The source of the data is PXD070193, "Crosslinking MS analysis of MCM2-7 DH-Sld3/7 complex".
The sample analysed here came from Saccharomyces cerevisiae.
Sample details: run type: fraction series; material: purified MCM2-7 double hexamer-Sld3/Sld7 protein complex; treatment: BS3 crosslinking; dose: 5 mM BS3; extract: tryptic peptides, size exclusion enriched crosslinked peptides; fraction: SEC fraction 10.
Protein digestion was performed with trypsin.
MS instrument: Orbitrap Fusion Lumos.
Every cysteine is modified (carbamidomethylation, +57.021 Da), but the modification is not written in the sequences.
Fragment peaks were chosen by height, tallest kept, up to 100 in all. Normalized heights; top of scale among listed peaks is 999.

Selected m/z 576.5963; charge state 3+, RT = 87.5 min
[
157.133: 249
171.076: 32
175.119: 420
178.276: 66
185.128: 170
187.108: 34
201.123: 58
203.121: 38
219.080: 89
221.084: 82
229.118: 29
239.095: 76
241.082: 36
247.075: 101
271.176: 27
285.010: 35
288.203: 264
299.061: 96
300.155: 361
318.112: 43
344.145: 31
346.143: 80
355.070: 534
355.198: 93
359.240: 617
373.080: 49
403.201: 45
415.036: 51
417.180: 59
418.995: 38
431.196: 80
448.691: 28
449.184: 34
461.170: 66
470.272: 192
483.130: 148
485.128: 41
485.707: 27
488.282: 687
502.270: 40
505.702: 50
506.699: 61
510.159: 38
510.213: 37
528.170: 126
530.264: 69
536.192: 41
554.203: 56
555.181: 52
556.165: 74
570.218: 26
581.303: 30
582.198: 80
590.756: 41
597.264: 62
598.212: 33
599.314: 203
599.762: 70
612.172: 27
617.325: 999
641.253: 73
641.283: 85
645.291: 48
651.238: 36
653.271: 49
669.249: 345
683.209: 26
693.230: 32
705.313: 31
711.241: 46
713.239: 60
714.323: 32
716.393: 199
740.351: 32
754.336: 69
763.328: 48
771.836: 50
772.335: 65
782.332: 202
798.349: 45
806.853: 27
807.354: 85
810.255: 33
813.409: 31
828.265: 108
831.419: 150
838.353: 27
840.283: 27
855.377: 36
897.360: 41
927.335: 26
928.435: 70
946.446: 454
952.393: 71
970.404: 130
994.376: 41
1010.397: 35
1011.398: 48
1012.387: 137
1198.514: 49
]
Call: LADMVDIDDVEEALR and an aluminium ion in place of three protons (+23.958 Da), position not fixed by the fragments (prob. 90%)
Organism: Saccharomyces cerevisiae
Measured neutral mass: 1726.767 Da
Fragment annotation:
617.325 → y5
488.282 → y4
359.240 → y3
946.446 → y8
175.119 → y1
300.155 → b3
669.249 → b6
288.203 → y2
157.133 → a2
599.314 → y5-H2O
782.332 → b7
716.393 → y6
470.272 → y4-H2O
185.128 → b2
831.419 → y7
483.130 → internal-D[Cation:Al]IDD
1012.387 → b9
247.075 → internal-DM
219.080 → internal-DM-CO
346.143 → internal-DMV
431.196 → b4
641.253 → a6
599.762 → y10++
928.435 → y8-H2O
530.264 → b5
754.336 → a7
772.335 → y13++
417.180 → internal-ADMV
201.123 → internal-ID-CO
1198.514 → y10
763.328 → y13-H2O++
403.201 → a4
318.112 → internal-ADM
994.376 → b9-H2O
590.756 → y10-H2O++
485.128 → internal-DMVD[Cation:Al]
897.360 → b8
502.270 → a5
651.238 → b6-H2O
813.409 → y7-H2O
344.145 → internal-IDD
229.118 → internal-ID
271.176 → y2-NH3